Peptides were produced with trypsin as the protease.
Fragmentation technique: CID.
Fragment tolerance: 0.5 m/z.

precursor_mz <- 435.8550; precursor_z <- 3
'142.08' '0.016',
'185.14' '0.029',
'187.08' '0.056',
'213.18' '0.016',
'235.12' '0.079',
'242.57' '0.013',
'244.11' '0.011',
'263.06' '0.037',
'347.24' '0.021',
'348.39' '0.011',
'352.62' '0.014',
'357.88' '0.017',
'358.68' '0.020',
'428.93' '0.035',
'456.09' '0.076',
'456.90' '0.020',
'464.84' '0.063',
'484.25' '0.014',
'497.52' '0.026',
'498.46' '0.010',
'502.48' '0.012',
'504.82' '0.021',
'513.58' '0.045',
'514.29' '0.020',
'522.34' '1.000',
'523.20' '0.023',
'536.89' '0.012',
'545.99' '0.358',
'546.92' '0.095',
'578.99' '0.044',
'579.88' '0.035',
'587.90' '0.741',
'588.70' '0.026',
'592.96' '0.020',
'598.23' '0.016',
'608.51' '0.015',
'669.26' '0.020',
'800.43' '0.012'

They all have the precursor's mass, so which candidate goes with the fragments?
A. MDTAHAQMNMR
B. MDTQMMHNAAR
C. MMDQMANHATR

C
The b and y ion matches total 2 for A, 2 for B and 10 for C.

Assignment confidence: 99%
Matched peaks: y3 (347.24); y5 (598.23); y6 (669.26); y8^2 (464.84); y9^2 (522.34); y10^2 (587.90); b2 (263.06); a2 (235.12)